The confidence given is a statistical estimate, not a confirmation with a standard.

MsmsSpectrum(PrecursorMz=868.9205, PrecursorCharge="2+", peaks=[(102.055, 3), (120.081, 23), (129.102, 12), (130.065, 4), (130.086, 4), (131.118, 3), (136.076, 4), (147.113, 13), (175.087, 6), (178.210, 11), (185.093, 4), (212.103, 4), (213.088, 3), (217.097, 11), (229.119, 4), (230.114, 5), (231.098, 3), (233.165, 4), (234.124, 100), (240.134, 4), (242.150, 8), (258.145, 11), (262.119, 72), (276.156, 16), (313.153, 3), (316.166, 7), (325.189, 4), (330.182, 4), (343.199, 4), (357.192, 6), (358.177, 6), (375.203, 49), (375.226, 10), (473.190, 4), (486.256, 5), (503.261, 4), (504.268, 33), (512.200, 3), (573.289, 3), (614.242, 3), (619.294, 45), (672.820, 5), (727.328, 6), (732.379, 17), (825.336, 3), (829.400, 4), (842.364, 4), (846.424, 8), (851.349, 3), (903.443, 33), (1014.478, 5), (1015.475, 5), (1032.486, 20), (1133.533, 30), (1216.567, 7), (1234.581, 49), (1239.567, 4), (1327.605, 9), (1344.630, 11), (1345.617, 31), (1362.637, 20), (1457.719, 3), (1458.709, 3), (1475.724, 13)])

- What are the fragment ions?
  y_1 +K 147.113, y_2 +E 276.156, y_3 +V 375.226, y_4 +E 504.268, y_5 +N[Deamidated] 619.294, y_6 +L 732.379, y_7 +N 846.424, y_8 +G 903.443, y_9 +E 1032.486, y_10 +T 1133.533, y_11 +T 1234.581, y_13 +IQ 1475.724, b_2 +NF 262.119, b_3 +I 375.203, b_4 +Q 503.261, y_1-H2O 129.102, y_1-NH3 130.086, y_2-H2O 258.145, y_4-H2O 486.256, y_7-NH3 829.400, y_9-H2O 1014.478, y_12-H2O(2+) 672.820, y_13-H2O 1457.719, y_13-NH3 1458.709, b_3-H2O 357.192, b_3-NH3 358.177, a_2 234.124, int QT-H2O 212.103, int TE-H2O 213.088, int LN[Deamidated] 229.119, int QT 230.114, int TE 231.098, int IQ 242.150, int IQT-H2O 325.189, int IQT 343.199, int N[Deamidated]EVE 473.190, imm. E 102.055, imm. F 120.081, y_9-H2O M+1 1015.475

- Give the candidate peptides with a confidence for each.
  NFIQTTEGNLN[Deamidated]EVEK 0.99

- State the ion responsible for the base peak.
  The signal at m/z 234.124 is annotated a_2: the first 2 residues (NF), charge 1+, minus CO.

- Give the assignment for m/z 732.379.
  That's y_6 at m/z 732.379, in other words the last 6 residues (LNEVEK), charge 1+.

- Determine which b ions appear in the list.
  b2, b3 and b4.